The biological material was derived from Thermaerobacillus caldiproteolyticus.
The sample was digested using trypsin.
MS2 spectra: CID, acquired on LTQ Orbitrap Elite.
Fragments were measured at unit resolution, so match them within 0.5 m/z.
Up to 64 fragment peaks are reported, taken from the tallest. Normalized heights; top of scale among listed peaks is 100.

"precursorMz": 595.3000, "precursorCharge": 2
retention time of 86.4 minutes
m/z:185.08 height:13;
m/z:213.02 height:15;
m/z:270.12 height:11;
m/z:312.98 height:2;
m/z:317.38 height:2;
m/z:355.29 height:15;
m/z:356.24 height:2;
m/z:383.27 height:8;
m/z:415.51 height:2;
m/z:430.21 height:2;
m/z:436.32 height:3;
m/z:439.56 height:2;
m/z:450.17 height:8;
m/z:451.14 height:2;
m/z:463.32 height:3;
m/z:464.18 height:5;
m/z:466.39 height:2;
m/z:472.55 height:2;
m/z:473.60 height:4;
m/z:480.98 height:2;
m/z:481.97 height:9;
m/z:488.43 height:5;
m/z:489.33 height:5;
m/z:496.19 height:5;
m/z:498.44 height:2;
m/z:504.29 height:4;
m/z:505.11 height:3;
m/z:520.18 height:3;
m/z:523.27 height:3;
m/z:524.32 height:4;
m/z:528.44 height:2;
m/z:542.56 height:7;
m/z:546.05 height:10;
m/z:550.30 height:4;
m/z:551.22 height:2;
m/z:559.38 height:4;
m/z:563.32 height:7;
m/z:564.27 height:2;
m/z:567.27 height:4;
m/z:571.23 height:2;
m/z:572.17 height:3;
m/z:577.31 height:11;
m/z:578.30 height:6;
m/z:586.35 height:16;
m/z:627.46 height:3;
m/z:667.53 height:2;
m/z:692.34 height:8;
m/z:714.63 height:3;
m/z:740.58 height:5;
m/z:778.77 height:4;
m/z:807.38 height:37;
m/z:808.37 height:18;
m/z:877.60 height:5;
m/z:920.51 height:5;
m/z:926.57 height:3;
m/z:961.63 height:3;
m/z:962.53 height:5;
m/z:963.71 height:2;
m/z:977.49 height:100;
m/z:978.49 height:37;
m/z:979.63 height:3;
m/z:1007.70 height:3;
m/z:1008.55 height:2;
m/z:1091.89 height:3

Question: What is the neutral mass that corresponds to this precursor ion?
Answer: Multiplying (m/z − 1.00728) by 2 gives a neutral mass of 1188.585 Da.

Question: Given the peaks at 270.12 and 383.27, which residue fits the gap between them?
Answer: Observed difference: 113.15. Matching residue: leucine or isoleucine (L/I). Residue mass: 113.08.

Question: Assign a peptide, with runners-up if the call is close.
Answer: VLGIDELHMY
Conf.: secure
Alternative assignments: none

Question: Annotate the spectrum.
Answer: y8 = 977.49; y6 = 807.38; y8 iso1 = 978.49; y6 iso1 = 808.37; p-H2O 2+ = 586.35; b2 = 213.02; a4 = 355.29; a2 = 185.08; b3 = 270.12; y9 2+ = 546.05; y3 = 450.17; y5 = 692.34; b4 = 383.27; y4 = 563.32; b7 = 740.58; b8 = 877.60; y7 = 920.51; b6 = 627.46; y4 iso1 = 564.27; b9 = 1008.55; b5 = 498.44; y3 iso1 = 451.14

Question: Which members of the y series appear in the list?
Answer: y3, y4, y5, y6, y7, y8 and y9.